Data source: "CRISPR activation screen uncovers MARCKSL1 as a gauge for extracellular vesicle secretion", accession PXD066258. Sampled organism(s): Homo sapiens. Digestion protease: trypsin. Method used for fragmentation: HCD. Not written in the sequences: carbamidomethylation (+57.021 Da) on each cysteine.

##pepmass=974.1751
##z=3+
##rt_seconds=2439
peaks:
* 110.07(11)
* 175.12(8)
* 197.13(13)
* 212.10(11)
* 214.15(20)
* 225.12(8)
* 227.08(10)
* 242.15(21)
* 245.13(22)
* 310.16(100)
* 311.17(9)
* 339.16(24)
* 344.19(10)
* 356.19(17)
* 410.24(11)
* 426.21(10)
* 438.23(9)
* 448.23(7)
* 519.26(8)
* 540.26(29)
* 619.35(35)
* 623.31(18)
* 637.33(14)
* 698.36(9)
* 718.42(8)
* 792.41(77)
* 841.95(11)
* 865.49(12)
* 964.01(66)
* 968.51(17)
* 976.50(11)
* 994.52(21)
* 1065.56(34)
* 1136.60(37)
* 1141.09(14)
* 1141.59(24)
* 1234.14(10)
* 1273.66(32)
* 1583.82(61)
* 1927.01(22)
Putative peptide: QLNVNAK(bio)PFVPNVHAAEFVPSFLR (high)
Modified residues: biotinylation on K7
Calculated monoisotopic mass: 2919.5218 Da
Share of listed intensity explained: 74%
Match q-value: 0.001
Order taken from the database: Q1-L2, V4-A6, K7-F9, P11-V13, A16-E17, P20-L23
Peaks accounted for: y1 (175.12), y5 (619.35), y6 (718.42), y7 (865.49), y9 (1065.56), y10 (1136.60), y11 (1273.66), y11^2+ (637.33), y14 (1583.82), y14^2+ (792.41), y15^2+ (841.95), y18^2+ (1141.09), b2 (242.15), b3 (356.19), b2-17 (225.12), b3-17 (339.16), b4-17 (438.23), b6-17 (623.31), b7-18 (976.50), a2 (214.15), precursor-17^3+ (968.51), int(VP) (197.13), int(PN) (212.10), int(PF) (245.13), int(VPN) (311.17), int(PFV) (344.19), int(VPNV) (410.24), int(AK(bio)) (426.21), int(PNVH) (448.23), int(PNVHA) (519.26), int(NAK(bio)) (540.26), int(K(bio)PFV) (698.36), imm H (110.07), y18^2+ 13C (1141.59)